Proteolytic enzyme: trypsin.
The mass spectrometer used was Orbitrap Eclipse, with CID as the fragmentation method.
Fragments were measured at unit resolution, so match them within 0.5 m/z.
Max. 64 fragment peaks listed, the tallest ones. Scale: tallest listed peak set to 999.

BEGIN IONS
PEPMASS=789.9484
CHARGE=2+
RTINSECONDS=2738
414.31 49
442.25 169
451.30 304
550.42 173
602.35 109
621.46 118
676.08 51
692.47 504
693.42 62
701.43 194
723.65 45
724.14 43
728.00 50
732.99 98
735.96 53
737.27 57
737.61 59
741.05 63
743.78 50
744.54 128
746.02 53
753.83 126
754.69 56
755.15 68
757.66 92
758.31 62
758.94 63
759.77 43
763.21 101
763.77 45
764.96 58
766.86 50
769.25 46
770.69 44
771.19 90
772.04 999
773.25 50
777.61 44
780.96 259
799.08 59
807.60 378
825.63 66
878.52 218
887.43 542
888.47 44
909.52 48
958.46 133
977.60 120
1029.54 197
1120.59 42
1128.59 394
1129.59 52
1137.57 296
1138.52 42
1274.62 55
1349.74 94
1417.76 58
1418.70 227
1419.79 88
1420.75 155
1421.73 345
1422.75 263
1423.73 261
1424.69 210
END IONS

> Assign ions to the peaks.
m/z 451.30: y1
m/z 550.42: y2
m/z 621.46: y3
m/z 692.47: y4
m/z 807.60: y5
m/z 878.52: y6
m/z 977.60: y7
m/z 1137.57: y8
m/z 442.25: b1
m/z 602.35: b2
m/z 701.43: b3
m/z 887.43: b5
m/z 958.46: b6
m/z 1029.54: b7
m/z 1128.59: b8
m/z 1120.59: y8-NH3
m/z 414.31: a1
m/z 780.96: p-H2O(2+)
m/z 693.42: y4+i
m/z 888.47: b5+i
m/z 1129.59: b8+i
m/z 1138.52: y8+i

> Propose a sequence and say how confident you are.
[TMTpro]-HC[Carbamidomethyl]VADAAVK[TMTpro], firm, 99%

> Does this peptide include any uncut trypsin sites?
No missed sites.

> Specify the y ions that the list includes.
y1, y2, y3, y4, y5, y6, y7 and y8.